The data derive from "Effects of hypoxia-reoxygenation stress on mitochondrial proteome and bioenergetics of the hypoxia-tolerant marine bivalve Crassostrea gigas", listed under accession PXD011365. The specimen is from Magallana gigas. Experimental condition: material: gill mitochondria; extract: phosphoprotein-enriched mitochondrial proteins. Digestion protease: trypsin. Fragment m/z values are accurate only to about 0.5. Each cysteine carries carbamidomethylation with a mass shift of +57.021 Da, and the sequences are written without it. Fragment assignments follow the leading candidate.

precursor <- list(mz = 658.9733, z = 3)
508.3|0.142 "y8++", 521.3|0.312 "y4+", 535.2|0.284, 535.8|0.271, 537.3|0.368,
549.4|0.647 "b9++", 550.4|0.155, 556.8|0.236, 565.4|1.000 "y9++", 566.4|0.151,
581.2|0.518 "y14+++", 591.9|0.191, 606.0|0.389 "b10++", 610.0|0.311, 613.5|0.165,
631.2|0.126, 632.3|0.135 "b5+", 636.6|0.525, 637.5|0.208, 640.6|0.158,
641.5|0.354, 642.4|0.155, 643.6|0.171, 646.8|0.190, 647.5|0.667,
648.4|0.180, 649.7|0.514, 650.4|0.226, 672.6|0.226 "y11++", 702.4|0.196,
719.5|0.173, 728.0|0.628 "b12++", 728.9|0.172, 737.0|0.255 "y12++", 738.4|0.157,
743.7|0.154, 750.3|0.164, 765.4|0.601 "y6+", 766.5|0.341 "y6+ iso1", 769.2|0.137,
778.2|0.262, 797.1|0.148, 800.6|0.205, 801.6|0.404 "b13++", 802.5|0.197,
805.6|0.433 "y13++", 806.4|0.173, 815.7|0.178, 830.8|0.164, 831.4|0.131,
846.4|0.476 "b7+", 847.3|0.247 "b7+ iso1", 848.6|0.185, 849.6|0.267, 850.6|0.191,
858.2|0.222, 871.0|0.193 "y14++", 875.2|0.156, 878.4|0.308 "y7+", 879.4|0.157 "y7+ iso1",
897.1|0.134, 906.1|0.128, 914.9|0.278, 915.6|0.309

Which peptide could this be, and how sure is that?
FSMHEVDNHIEDFLNK
Certainty: confident